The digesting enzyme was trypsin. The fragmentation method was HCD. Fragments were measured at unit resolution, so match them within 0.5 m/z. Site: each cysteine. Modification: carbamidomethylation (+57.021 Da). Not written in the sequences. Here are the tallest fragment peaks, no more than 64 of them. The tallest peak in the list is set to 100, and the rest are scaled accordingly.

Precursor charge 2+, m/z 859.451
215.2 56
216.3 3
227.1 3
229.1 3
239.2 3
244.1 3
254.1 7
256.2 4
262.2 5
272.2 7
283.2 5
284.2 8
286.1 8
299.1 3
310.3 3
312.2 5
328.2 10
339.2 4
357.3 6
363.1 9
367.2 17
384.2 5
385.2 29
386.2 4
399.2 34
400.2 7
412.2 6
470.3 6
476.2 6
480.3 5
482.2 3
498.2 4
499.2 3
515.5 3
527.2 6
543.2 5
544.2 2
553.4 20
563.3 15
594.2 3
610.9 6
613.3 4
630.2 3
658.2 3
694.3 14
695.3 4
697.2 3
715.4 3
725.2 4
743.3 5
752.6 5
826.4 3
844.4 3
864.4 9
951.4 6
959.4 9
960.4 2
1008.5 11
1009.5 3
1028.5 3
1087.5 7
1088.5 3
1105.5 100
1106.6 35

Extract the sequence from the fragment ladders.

The 2+ precursor at m/z 859.451 corresponds to a neutral mass of 1716.887 Da.

y-ion ladder, read starting at the C-terminus, from H2O plus a proton (19.018):
y2 262.2: +243.2 = a gap that may be D + K/Q, or E + N, or G + W, or R + S (this step gives no order)
y3 363.1: +100.9 = T
y4 476.2: +113.1 = L/I
y5 563.3: +87.1 = S
y6 694.3: +131.0 = M
y8 864.4: +170.1 = a gap that may be A + V, or G + L/I (this step gives no order)
y9 951.4: +87.0 = S
y10 1008.5: +57.1 = G
y11 1105.5: +97.0 = P
MH+ exceeds the last y ion by 612.4, corresponding to a gap that this step does not resolve

The b series goes from the N-terminus, and its starting value is a proton (1.007):
b2 215.2: +214.2 = a gap that may be D + V, or L/I + T (this step gives no order)
b3 328.2: +113.0 = L/I
b4 385.2: +57.0 = G
b5 498.2: +113.0 = L/I
b6 613.3: +115.1 = D

These singly charged ions give only part of the sequence: (214.2 Da)LGLDPGS(170.1 Da)MSLT(243.2 Da). I and L are not distinguished.

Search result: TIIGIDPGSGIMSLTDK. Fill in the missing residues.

TI weighs 214.132, for the gap of 214.2.
GI weighs 170.106, for the gap of 170.1.
DK weighs 243.122, for the gap of 243.2.
Whole peptide: calculated 1716.897 Da, measured 1716.887.

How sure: 90%
Fragment annotation: [(262.2, "y2"), (363.1, "y3"), (476.2, "y4"), (563.3, "y5"), (694.3, "y6"), (864.4, "y8"), (951.4, "y9"), (1008.5, "y10"), (1105.5, "y11"), (553.4, "y11(2+)"), (215.2, "b2"), (328.2, "b3"), (385.2, "b4"), (498.2, "b5"), (613.3, "b6"), (244.1, "y2-18"), (1087.5, "y11-18"), (310.3, "b3-18"), (367.2, "b4-18"), (480.3, "b5-18"), (357.3, "a4"), (470.3, "a5"), (826.4, "a9"), (386.2, "b4 isotope"), (695.3, "y6 isotope"), (1009.5, "y10 isotope"), (1106.6, "y11 isotope")]